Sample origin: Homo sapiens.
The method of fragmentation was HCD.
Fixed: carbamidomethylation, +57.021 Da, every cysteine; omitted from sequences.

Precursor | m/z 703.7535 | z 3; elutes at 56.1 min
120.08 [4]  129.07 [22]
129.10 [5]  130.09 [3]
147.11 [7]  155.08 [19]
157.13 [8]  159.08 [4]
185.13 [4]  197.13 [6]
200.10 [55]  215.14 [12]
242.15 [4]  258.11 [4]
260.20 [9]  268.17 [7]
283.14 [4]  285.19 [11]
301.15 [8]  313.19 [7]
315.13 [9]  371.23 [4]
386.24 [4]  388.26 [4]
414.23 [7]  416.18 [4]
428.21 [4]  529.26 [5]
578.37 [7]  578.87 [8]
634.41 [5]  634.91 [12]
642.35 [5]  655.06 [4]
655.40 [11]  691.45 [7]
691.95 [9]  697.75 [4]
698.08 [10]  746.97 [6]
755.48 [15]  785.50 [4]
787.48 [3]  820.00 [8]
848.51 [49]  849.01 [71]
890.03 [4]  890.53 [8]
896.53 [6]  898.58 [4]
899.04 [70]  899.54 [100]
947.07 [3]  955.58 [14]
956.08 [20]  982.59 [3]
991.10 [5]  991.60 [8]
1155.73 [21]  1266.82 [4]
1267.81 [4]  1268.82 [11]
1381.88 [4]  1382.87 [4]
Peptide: GAALTGEQLLGSLLRQLQLK
Match probability: 0.99
Mods: none | Formula: C93H165N27O28 | Cleavages seen: 14 of 19 | Source protein: Left-right determination factor 1 (LEFTY1, O75610) | Measured neutral mass: 2108.239 Da | Order not fixed by the main ion series: G1-A2, G11-L13, R15-L17
Annotated peaks:
129.07: b2
129.10: y1-H2O
130.09: y1-NH3
147.11: y1
157.13: AL-CO internal
159.08: TG internal
185.13: AL internal
197.13: LT-H2O internal
200.10: b3
215.14: LT internal
242.15: QL internal
258.11: EQ internal
260.20: y2
285.19: a4
313.19: b4
315.13: GEQ internal
371.23: y3-NH3
386.24: a5
388.26: y3
414.23: b5
416.18: TGEQ internal
428.21: GEQL internal
578.37: y10^2+
578.87: y10^2+ iso1
634.91: y11^2+
691.45: y12^2+
691.95: y12^2+ iso1
697.75: precursor-H2O^3+
698.08: precursor-NH3^3+
746.97: y13-NH3^2+
755.48: y13^2+
785.50: y6
820.00: y14^2+
848.51: y15^2+
849.01: y15^2+ iso1
890.03: y16-H2O^2+
890.53: y16-H2O^2+ iso1
898.58: y7
899.04: y16^2+
899.54: y16^2+ iso1
947.07: y17-NH3^2+
955.58: y17^2+
956.08: y17^2+ iso1
991.10: y18^2+
991.60: y18^2+ iso1
1155.73: y10
1268.82: y11
1381.88: y12